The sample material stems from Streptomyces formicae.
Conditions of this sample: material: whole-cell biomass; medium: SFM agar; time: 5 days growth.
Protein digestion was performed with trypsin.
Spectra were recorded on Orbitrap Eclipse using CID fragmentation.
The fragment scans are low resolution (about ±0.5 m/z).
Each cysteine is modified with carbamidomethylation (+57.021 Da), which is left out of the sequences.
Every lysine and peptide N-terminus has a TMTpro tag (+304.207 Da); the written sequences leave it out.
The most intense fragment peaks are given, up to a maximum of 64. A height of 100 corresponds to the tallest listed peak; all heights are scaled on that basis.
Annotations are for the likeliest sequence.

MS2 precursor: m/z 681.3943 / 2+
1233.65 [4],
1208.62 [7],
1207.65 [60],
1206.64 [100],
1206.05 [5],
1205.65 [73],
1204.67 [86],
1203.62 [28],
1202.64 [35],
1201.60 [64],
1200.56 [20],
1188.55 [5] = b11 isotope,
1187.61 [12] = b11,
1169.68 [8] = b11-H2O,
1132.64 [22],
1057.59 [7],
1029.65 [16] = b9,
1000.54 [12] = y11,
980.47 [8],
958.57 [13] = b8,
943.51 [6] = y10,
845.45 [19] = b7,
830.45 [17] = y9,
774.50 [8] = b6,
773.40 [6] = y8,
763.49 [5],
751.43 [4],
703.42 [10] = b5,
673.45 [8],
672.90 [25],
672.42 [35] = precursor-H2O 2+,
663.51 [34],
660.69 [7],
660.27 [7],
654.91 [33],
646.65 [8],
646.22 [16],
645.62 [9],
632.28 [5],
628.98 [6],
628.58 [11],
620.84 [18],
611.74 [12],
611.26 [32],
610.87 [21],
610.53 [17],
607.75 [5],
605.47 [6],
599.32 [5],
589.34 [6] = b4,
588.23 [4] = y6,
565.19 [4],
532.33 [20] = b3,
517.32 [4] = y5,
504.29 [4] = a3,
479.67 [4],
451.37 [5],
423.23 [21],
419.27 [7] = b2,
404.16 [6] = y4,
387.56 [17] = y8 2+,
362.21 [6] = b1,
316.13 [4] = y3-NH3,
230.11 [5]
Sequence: GGLGNAALASAR, 99%
Elemental formula: C51[13C]7H101N17[15N]2O18
Calculated mass: 1360.7748 Da
Explained intensity: 22%
Bond coverage: 10 of 11
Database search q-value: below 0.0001
Order taken from the database: S10-A11